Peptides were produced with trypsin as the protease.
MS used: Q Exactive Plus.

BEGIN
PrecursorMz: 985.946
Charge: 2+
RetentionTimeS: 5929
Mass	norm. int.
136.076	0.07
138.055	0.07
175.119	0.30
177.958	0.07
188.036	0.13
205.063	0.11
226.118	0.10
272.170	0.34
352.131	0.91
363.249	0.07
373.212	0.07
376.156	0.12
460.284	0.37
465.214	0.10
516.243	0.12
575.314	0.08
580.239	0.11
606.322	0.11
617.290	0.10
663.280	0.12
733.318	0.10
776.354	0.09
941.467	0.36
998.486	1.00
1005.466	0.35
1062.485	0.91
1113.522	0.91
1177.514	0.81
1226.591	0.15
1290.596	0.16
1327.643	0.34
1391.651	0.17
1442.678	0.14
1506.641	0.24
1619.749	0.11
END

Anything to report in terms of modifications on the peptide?
Yes. Mods: oxidation on M3 and oxidation on M12.

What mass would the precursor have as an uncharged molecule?
The value is 1969.877 Da, the product of (m/z − 1.00728) and 2.

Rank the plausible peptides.
FGM(+15.99)LDTIDGPGM(+15.99)EDTALR (very strong)

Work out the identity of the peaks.
998.486 (y(10)-CH4SO), 352.131 (b(3)), 1062.485 (y(10)), 1177.514 (y(11)), 460.284 (y(4)), 941.467 (y(9)-CH4SO), 1005.466 (y(9)), 1327.643 (y(13)-CH4SO), 175.119 (y(1)), 1391.651 (y(13)), 1290.596 (y(12)), 1226.591 (y(12)-CH4SO), 1442.678 (y(14)-CH4SO), 663.280 (b(6)-H2O), 516.243 (b(5)-CH4SO), 1619.749 (y(15)), 205.063 (internal GM(+15.99)), 580.239 (b(5)), 617.290 (b(6)-CH4SO), 465.214 (b(4)), 776.354 (b(7)-H2O), 575.314 (y(5))

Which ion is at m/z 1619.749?
That peak, m/z 1619.749, is y(15): the last 15 residues (LDTIDGPGMEDTALR), charge 1+.

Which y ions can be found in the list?
y1, y4, y5, y9, y10, y11, y12, y13 and y15.

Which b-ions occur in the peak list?
b3, b4 and b5.

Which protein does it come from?
Myosin phosphatase Rho-interacting protein (Mprip, P97434), residues 594 to 611; the same sequence is also encoded elsewhere (other genes: 2).